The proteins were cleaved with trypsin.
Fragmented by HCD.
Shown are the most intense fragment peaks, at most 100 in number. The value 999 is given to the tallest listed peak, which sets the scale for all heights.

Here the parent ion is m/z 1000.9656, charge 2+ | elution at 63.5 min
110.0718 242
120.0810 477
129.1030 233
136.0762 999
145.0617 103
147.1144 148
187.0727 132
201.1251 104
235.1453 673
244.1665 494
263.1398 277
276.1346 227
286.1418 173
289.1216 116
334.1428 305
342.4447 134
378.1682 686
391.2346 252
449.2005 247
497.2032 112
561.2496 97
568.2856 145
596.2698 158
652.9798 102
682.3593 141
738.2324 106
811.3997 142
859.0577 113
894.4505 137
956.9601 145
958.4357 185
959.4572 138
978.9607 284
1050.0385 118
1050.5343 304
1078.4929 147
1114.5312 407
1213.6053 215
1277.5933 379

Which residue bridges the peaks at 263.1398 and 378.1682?
The match is aspartate (D): gap 115.0284, residue mass 115.0269.

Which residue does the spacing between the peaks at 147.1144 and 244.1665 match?
Observed 97.0521, residue mass 97.0528, matched to proline (P).

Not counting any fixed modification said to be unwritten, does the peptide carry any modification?
Yes, namely oxidation on M10.

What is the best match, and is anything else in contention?
YVDAFQYGVM[Oxidation]EYQFPK (prob. 99%)

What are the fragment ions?
120.0810 is F immonium, 129.1030 is y(1)-H2O, 136.0762 is Y immonium, 147.1144 is y(1), 187.0727 is internal-DA, 235.1453 is a(2), 244.1665 is y(2), 263.1398 is b(2), 276.1346 is internal-FQ, 286.1418 is internal-VDA, 334.1428 is internal-DAF, 378.1682 is b(3), 391.2346 is y(3), 449.2005 is b(4), 596.2698 is b(5), 682.3593 is y(5), 811.3997 is y(6), 958.4357 is y(7), 1050.5343 is y(9)-CH4SO, 1114.5312 is y(9), 1277.5933 is y(10)

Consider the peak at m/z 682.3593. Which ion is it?
The ion at m/z 682.3593 is y(5), corresponding to the last 5 residues (YQFPK), charge 1+.

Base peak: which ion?
m/z 136.0762 = Y immonium; the immonium ion of tyrosine.

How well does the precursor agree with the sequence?
From the calculated m/z, 1000.9586, an error of +7.0 ppm follows.

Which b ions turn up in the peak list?
b2, b3, b4 and b5.